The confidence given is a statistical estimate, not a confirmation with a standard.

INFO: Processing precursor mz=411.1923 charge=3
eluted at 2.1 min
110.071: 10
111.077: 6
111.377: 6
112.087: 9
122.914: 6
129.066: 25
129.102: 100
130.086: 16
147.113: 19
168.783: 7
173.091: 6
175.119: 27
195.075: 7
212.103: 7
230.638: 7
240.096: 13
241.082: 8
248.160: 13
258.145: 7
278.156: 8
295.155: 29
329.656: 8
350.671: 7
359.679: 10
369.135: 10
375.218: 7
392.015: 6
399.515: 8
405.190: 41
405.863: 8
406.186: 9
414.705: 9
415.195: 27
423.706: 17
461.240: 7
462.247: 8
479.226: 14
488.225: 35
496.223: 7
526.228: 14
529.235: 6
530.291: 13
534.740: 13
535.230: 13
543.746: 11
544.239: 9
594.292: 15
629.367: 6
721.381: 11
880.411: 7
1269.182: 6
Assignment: QQEQEERER (0.99)
Mods: none; Theoretical neutral mass: 1230.5589 Da; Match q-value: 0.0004; Protein match: tRNA endonuclease ANKZF1 (ANKZF1, Q9H8Y5); Protein positions: 635-643; Species: Homo sapiens; Residues whose order the peaks leave open: R7-E8
Peak labels:
110.071: 10 unassigned
111.077: 6 unassigned
111.377: 6 unassigned
112.087: 9 Imm-R-NH3
122.914: 6 unassigned
129.066: 25 unassigned
129.102: 100 unassigned
130.086: 16 unassigned
147.113: 19 unassigned
168.783: 7 unassigned
173.091: 6 unassigned
175.119: 27 y1
195.075: 7 unassigned
212.103: 7 unassigned
230.638: 7 y3 2+
240.096: 13 b2-NH3
241.082: 8 unassigned
248.160: 13 unassigned
258.145: 7 unassigned
278.156: 8 unassigned
295.155: 29 y4 2+
329.656: 8 unassigned
350.671: 7 y5-H2O 2+
359.679: 10 y5 2+
369.135: 10 b3-NH3
375.218: 7 unassigned
392.015: 6 unassigned
399.515: 8 unassigned
405.190: 41 prec-H2O 3+
405.863: 8 unassigned
406.186: 9 unassigned
414.705: 9 y6-H2O 2+
415.195: 27 y6-NH3 2+
423.706: 17 y6 2+
461.240: 7 unassigned
462.247: 8 unassigned
479.226: 14 y7-H2O 2+
488.225: 35 y7 2+
496.223: 7 b4-H2O
526.228: 14 unassigned
529.235: 6 b8 2+
530.291: 13 unassigned
534.740: 13 unassigned
535.230: 13 unassigned
543.746: 11 y8-NH3 2+
544.239: 9 int(EERE)
594.292: 15 unassigned
629.367: 6 unassigned
721.381: 11 unassigned
880.411: 7 unassigned
1269.182: 6 unassigned

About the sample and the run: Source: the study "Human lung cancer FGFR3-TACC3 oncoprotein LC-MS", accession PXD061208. Sample source (organism): Homo sapiens. Conditions of this sample: strain: A549; material: cell lysate immunoprecipitate; genotype: FGFR3 overexpression; extract: anti-FLAG immunoprecipitation. Protease for the digest: trypsin. The instrument in this experiment was Orbitrap Exploris 480; ions were fragmented by HCD.